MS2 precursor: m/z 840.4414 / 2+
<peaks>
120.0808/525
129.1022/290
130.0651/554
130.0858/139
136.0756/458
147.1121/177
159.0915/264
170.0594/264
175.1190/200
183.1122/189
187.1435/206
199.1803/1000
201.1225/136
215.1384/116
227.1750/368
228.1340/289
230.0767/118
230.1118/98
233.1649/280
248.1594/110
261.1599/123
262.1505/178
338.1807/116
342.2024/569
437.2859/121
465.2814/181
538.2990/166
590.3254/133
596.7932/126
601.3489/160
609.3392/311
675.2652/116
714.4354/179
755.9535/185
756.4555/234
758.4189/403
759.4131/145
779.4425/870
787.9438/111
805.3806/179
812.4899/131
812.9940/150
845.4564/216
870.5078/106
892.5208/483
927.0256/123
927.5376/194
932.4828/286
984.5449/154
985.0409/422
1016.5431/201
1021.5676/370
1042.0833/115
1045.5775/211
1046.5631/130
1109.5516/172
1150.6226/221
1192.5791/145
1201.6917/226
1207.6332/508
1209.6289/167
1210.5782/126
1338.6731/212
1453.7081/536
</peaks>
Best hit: LIDMGEEIGLATVYR (secure, 99%)
Chemical formula: C74H122N18O24S; Theoretical neutral mass: 1678.8600 Da; Matched intensity: 39%; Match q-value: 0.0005; Precursor neutral mass: 1678.868 Da; Residues whose order the peaks leave open: G5-E6, G9-L10, T12-V13
Peak labels: 175.1190 y1; 338.1807 y2; 538.2990 y4; 609.3392 y5; 779.4425 y7; 892.5208 y8; 1021.5676 y9; 1207.6332 y11; 1338.6731 y12; 1453.7081 y13; 227.1750 b2; 342.2024 b3; 199.1803 a2; 136.0756 Imm-Y

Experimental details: Digestion protease: trypsin. Fragmentation was carried out by HCD.